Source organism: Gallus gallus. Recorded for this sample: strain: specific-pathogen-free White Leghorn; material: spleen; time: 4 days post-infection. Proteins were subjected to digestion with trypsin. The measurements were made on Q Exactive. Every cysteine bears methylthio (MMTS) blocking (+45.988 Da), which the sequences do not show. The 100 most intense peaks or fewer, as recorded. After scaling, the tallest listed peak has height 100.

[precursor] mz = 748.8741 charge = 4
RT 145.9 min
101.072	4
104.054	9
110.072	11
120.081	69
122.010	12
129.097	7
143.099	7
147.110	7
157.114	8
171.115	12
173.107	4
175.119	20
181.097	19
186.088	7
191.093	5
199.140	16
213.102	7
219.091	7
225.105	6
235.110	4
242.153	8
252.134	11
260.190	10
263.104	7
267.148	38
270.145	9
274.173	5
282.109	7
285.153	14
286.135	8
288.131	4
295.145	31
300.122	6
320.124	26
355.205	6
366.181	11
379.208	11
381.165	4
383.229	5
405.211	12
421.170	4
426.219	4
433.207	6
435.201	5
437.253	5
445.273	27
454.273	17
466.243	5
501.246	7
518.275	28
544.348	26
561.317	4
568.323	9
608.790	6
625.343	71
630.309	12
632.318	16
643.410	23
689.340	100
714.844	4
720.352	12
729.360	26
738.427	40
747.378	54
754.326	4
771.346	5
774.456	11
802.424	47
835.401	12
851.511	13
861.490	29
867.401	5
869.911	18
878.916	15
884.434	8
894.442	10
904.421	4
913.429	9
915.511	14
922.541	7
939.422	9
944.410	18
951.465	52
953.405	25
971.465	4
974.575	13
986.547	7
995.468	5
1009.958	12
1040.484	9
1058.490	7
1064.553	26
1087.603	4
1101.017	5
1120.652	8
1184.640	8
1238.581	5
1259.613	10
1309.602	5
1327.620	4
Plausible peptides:
1) IQHSITAQDHQPTPDSCILSMVVGQLK (0.99)
Mods: only the fixed ones | Calculated monoisotopic mass: 2991.4616 Da | Bond coverage: 15 of 26 | Measured neutral mass: 2991.467 Da
Assigned peaks: y_1 at 147.110, y_4 at 445.273, y_5 at 544.348, y_6 at 643.410, y_7 at 774.456, y_8 at 861.490, y_9 at 974.575, b_2 at 242.153, b_3 at 379.208, b_4 at 466.243, b_11 at 1259.613, b_11++ at 630.309, b_13++ at 729.360, b_15++ at 835.401, b_16++ at 878.916, b_17++ at 953.405, b_18++ at 1009.958, b_5-H2O at 561.317, b_13-H2O++ at 720.352, b_16-H2O++ at 869.911, b_17-H2O++ at 944.410, b_20-H2O++ at 1101.017, int(PDS-H2O) at 282.109, int(VGQ) at 285.153, int(PDS) at 300.122, Imm-Q at 101.072, Imm-M at 104.054, Imm-H at 110.072